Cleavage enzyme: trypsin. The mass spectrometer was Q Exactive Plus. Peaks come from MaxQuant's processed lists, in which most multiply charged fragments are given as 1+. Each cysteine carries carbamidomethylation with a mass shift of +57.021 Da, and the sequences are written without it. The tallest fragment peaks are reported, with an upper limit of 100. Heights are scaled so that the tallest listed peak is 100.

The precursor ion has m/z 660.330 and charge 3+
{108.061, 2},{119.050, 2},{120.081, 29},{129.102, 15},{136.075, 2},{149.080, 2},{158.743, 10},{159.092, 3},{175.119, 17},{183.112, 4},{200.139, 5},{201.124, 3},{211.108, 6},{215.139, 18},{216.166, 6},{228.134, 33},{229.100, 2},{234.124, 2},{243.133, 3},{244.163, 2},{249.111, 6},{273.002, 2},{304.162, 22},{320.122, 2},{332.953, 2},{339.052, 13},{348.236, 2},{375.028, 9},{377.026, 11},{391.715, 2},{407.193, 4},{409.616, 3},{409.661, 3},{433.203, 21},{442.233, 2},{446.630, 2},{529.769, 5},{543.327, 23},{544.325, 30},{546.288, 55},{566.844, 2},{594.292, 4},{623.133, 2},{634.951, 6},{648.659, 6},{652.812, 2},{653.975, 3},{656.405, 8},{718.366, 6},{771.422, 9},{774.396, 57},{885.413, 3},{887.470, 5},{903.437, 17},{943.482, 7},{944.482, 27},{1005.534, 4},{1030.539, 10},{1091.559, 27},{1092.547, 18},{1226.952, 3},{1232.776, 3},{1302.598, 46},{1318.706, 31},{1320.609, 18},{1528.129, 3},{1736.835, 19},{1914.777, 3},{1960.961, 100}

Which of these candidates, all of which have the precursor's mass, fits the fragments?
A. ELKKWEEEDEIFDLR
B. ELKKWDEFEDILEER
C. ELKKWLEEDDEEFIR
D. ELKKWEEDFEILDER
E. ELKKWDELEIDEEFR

ELKKWDEFEDILEER, choice B.

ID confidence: 99%
Fragment annotation:
y6	774.40
y4	546.29
b10-H2O	1302.60
immonium F	120.08
y2	304.16
y3	433.20
y13	1736.84
a2	215.14
b10	1320.61
y7	903.44
y1	175.12
b8-H2O^2+	529.77
b9-H2O^2+	594.29
b2	243.13
immonium W	159.09
b6-H2O^2+	391.72